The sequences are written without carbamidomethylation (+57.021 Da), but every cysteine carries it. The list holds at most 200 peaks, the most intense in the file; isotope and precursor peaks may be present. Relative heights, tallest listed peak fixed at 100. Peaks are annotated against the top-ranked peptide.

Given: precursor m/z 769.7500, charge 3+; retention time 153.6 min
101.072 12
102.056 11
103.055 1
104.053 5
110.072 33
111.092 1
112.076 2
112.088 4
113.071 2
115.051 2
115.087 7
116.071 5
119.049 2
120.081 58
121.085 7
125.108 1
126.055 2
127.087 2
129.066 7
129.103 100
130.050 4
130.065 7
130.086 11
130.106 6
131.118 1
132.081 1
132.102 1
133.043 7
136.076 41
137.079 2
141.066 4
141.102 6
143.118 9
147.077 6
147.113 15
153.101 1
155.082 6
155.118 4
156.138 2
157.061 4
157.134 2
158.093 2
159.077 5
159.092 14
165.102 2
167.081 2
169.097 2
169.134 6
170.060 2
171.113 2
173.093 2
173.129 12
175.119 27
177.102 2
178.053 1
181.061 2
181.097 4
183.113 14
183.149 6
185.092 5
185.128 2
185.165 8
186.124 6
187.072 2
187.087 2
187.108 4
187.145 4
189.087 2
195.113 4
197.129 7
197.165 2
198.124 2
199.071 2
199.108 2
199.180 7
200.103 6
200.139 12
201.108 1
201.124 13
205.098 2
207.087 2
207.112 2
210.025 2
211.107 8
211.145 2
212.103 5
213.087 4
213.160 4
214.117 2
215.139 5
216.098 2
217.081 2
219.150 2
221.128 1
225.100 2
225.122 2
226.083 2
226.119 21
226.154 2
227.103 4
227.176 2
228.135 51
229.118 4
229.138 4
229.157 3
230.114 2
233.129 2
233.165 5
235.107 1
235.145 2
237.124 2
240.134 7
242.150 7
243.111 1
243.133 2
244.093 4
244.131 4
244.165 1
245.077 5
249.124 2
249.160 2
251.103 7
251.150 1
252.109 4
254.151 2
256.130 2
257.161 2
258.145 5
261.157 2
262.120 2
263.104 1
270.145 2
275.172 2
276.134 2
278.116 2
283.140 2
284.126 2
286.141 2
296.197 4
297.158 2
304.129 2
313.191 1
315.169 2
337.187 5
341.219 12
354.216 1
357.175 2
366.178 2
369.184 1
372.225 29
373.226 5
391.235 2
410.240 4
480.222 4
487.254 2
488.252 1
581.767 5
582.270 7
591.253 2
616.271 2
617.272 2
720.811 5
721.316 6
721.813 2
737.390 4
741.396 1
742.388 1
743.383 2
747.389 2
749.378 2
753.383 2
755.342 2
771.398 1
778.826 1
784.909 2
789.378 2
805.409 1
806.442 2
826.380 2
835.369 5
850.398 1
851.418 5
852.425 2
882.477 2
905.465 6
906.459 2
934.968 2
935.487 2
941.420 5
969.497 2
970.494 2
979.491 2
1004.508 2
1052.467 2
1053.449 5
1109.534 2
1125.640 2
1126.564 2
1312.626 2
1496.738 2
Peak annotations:
* 147.11 = y1
* 275.17 = y2
* 372.23 = y3
* 487.25 = y4
* 244.13 = y4++
* 737.39 = y6
* 979.49 = y8
* 1126.56 = y9
* 228.14 = b2
* 341.22 = b3
* 129.10 = y1-H2O
* 130.09 = y1-NH3
* 257.16 = y2-H2O
* 258.15 = y2-NH3
* 354.22 = y3-H2O
* 1109.53 = y9-NH3
* 211.11 = b2-NH3
* 200.14 = a2
* 286.14 = VGE internal
* 297.16 = GEK-H2O internal
* 315.17 = GEK internal
* 366.18 = HLD internal
* 480.22 = NHLD internal
* 101.07 = immonium Q
* 102.06 = immonium E
* 110.07 = immonium H
* 120.08 = immonium F
* 159.09 = immonium W
* 121.09 = immonium F isotope
* 229.14 = b2 isotope
* 373.23 = y3 isotope
* 488.25 = y4 isotope
Likeliest peptide: LNLVGEKLQWFQNHLDPQK, 0.90
Mods: none
Cleavages seen: 9 of 18
Protein: Translation machinery-associated protein 16 (TMA16, Q96EY4)
Organism: Homo sapiens
Order not fixed by the main ion series: L1-N2, V4-W10, Q12-N13, H14-L15

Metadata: Sample species: Homo sapiens. Recorded for this sample: material: peripheral blood mononuclear cells; treatment: inflammatory stimulation plus dexamethasone; extract: nuclear proteins; method: Q Exactive LC-MS/MS. Peptides were generated by digestion with trypsin. The experiment used HCD for fragmentation.